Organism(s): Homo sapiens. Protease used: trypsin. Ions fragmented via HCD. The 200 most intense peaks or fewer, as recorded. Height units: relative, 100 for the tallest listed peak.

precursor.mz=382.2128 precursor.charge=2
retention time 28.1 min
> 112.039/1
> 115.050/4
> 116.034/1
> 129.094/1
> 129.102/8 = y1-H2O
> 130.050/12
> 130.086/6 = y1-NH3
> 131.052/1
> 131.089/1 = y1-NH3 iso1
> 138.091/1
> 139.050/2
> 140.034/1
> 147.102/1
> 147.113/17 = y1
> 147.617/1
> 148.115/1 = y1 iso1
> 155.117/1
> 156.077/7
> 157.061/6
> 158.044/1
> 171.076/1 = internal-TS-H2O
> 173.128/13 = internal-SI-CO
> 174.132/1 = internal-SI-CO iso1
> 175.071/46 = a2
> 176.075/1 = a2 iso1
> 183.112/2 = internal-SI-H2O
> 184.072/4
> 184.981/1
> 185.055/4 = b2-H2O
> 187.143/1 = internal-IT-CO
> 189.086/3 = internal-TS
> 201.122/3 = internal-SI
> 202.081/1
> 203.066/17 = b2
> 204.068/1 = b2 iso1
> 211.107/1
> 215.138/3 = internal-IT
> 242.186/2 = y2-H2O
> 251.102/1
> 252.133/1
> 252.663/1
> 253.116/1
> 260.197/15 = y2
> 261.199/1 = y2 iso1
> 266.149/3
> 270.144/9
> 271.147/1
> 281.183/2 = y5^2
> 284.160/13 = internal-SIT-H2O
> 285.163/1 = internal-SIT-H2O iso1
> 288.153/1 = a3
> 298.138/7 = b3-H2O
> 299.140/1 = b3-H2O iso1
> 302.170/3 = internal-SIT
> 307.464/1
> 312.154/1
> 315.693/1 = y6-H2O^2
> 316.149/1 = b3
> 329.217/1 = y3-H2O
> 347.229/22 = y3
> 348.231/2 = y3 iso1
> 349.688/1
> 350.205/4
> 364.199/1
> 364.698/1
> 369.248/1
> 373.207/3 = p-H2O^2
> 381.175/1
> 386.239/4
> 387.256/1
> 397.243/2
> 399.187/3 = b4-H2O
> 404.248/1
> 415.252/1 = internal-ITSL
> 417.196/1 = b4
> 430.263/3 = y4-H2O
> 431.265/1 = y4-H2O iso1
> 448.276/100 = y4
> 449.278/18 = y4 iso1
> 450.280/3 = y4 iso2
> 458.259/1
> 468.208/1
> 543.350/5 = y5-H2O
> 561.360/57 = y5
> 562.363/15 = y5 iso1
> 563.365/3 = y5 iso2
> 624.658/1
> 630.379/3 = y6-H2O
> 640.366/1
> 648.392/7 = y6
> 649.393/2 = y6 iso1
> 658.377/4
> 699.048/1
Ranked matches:
1. DSITSLK, probability 0.99
Modified residues: none
Error: -1.7 ppm
Matched intensity: 83%
Source protein: Testis-specific serine kinase substrate (TSKS, Q9UJT2)
Protein positions: 145-151
Order taken from the database: none